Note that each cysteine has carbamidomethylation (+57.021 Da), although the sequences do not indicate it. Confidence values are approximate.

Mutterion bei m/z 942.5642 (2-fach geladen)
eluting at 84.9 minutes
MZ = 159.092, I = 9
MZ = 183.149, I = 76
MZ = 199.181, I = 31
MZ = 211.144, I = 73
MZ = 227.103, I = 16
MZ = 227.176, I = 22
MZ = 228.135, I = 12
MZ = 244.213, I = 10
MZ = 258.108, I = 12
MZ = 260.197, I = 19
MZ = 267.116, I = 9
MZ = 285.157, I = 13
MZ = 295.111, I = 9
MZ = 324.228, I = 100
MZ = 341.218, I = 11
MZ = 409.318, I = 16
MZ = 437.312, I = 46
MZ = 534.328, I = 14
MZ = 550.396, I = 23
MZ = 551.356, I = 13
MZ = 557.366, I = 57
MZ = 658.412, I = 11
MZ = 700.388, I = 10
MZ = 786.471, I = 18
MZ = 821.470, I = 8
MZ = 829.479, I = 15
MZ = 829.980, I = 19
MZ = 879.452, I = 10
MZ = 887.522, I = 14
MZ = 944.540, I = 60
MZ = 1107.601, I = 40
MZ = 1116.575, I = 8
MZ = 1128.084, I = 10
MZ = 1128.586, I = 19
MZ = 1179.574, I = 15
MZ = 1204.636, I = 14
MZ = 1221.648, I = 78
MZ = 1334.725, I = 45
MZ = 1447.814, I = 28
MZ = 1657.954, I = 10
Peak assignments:
260.197,y2 +IK
557.366,y5 +PSI
658.412,y6 +T
786.471,y8 +GA
887.522,y9 +T
944.540,y10 +G
1107.601,y11 +Y
1221.648,y12 +N
1334.725,y13 +L
1447.814,y14 +L
1657.954,y16 +PI
829.479,y16^2+
227.176,b2 +LL
324.228,b3 +P
437.312,b4 +I
550.396,b5 +L
199.181,a2
409.318,a4
183.149,int LP-28
211.144,int LP
228.135,int LN
341.218,int LLN
551.356,int PILLN
829.980,y16^2+ isotope
Putative peptide: LLPILLNYGTGATPSIIK [0.99]
Calculated monoisotopic mass: 1883.1132 Da | Precursor mass error: +0.4 ppm | Share of listed intensity explained: 82% | Protein match: AP-5 complex subunit zeta-1 C-terminal TPR domain-containing protein (EHI_178870, C4LUV1) | Position in protein: 32-49 | Organism: Entamoeba histolytica | Order taken from the database: G11-A12, P14-I16, I17-K18

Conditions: Sample from Entamoeba histolytica HM-1:IMSS. Conditions of this sample: strain: HM-1:IMSS; material: trophozoites; genotype: HA-EhRacM overexpression; treatment: DSP crosslinking; medium: BIS medium; extract: anti-HA co-immunoprecipitation eluate. Protein digestion was performed with trypsin. Spectrometer: Orbitrap Fusion Lumos.